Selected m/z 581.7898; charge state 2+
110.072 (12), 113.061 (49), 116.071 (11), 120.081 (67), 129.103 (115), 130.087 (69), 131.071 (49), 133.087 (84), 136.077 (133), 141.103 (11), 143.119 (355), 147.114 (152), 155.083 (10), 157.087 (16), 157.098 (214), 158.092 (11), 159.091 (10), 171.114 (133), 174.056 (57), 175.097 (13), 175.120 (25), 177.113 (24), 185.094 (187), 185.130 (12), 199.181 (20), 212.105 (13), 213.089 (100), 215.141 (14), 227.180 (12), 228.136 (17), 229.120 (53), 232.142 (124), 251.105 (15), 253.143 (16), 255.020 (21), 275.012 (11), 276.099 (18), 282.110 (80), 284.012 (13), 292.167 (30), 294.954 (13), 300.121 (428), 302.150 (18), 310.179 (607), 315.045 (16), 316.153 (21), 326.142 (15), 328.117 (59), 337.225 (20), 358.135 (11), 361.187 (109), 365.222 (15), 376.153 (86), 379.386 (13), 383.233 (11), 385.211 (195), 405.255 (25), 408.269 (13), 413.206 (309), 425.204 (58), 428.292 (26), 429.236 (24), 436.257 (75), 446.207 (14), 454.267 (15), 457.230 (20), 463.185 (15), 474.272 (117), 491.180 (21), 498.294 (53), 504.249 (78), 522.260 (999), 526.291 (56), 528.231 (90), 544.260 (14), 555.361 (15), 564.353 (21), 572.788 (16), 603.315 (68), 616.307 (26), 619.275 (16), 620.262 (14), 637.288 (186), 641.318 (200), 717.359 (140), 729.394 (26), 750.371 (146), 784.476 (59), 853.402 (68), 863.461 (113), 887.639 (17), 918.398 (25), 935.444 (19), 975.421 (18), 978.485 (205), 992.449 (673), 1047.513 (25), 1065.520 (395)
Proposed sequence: PSDLIDPDYK
Probability: 99%
Other possibilities: -
Formula: C52H79N11O19
Calculated mass: 1161.5554 Da
Share of listed intensity explained: 65%
Bonds covered: 9 of 9
Protein: Protein phosphatase 1 regulatory subunit 27 (PPP1R27, Q86WC6)
Protein positions: 133-142
Precursor neutral mass: 1161.565 Da
Peak annotations: [(522.260, "y4+"), (310.179, "y2+"), (300.121, "b3+"), (1065.520, "y9+"), (413.206, "b4+"), (157.098, "a2+"), (978.485, "y8+"), (641.318, "b6+"), (385.211, "a4+"), (185.094, "b2+"), (637.288, "y5+"), (147.114, "y1+"), (750.371, "y6+"), (136.077, "imm Y"), (129.103, "y1-H2O+"), (863.461, "y7+"), (213.089, "int(DP)"), (376.153, "int(PDY)"), (282.110, "b3-H2O+"), (504.249, "y4-H2O+"), (130.087, "y1-NH3+"), (853.402, "b8+"), (328.117, "int(DPD)"), (425.204, "y3+"), (526.291, "b5+"), (498.294, "a5+"), (229.120, "int(DL)"), (292.167, "y2-H2O+"), (1047.513, "y9-H2O+"), (429.236, "int(SDLI)"), (491.180, "int(DPDY)"), (316.153, "int(SDL)"), (199.181, "int(LI-CO)"), (457.230, "int(DLID)"), (619.275, "y5-H2O+"), (572.788, "precursor-H2O++"), (620.262, "y5-NH3+"), (227.180, "int(LI)")]

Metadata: The sample was sourced from Homo sapiens. Precursor fragmentation: HCD.